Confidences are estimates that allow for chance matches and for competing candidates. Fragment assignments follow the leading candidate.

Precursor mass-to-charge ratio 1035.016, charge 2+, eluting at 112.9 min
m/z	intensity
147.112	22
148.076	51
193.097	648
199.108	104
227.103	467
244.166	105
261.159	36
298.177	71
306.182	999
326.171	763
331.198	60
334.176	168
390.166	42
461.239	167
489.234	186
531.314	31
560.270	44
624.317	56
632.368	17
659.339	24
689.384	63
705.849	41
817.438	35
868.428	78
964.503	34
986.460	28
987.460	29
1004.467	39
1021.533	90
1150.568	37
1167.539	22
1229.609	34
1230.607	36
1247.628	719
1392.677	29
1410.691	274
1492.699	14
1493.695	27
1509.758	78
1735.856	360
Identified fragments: a2 = 306.182, internal-PEV = 326.171, y12 = 1247.628, a1 = 193.097, internal-PE = 227.103, y16 = 1735.856, y13 = 1410.691, internal-PEVY = 489.234, b2 = 334.176, y2 = 244.166, internal-PE-28 = 199.108, y10 = 1021.533, y14 = 1509.758, y16^2+ = 868.428, internal-LSP = 298.177, y7 = 689.384, y3 = 331.198, y12^2+ = 624.317, b4 = 560.270, internal-YPE = 390.166, y13^2+ = 705.849, y11 = 1150.568, y12-17 = 1230.607, y8 = 817.438, y12-18 = 1229.609, y9 = 964.503, y5 = 531.314, y13-18 = 1392.677, b5 = 659.339, y1 = 147.112, y6 = 632.368
Top candidate: (cam)-YLPEVYPEGFQGTSLSPK (0.65); anything else (0.35)

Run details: The material is from Caenorhabditis elegans. The sample: material: whole animals, neuronal proteins labelled by TurboID; genotype: pan-neuronal pkc-1(A160E) gain of function; pan-neuronal TurboID; time: young adult; extract: streptavidin-enriched proteins, total peptides. Protease: trypsin. The mass spectrometer used was Q Exactive HF, with HCD as the fragmentation method.